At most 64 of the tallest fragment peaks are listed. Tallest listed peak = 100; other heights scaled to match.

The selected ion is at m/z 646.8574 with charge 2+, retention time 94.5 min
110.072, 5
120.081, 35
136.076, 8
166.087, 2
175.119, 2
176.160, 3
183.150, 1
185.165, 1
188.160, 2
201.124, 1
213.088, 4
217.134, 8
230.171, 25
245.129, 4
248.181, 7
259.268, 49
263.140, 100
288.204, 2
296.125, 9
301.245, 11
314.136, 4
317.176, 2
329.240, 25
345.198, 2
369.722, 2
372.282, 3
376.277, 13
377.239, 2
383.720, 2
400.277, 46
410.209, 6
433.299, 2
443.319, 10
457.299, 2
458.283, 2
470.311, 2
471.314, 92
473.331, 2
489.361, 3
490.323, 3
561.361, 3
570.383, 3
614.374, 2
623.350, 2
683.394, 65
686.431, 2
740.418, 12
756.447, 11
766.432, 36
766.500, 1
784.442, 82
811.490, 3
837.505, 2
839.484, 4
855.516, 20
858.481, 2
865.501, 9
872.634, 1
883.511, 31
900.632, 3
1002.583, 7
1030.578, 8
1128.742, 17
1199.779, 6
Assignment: (tmt)-VAAPDTVFPF
Match probability: 0.99
Not ruled out: none in contention
Mods: a TMT 6/10/11-plex tag on the N-terminus; Cleavages seen: 8 of 9; Peptide ends: one end was not made by the enzyme; Order taken from the database: P4-D5
Matched peaks: 120.08 -> imm(F); 166.09 -> y1; 201.12 -> TV internal; 213.09 -> PD internal; 230.17 -> intact tag; 245.13 -> y2-H2O; 263.14 -> y2; 296.13 -> PDT-H2O internal; 301.25 -> a1; 314.14 -> PDT internal; 329.24 -> b1; 372.28 -> a2; 400.28 -> b2; 410.21 -> y3; 443.32 -> a3; 471.31 -> b3; 683.39 -> b5; 756.45 -> a6; 766.43 -> b6-H2O; 784.44 -> b6; 855.52 -> a7; 865.50 -> b7-H2O; 883.51 -> b7; 1002.58 -> a8; 1030.58 -> b8

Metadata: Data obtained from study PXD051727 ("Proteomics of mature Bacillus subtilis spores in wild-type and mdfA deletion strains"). Sampled organism(s): Bacillus subtilis PY79. The sample: strain: PY79; material: mature spores; extract: high pH reversed-phase peptide fraction; fraction: 5. The proteins were cleaved with trypsin. Recorded on Orbitrap Fusion.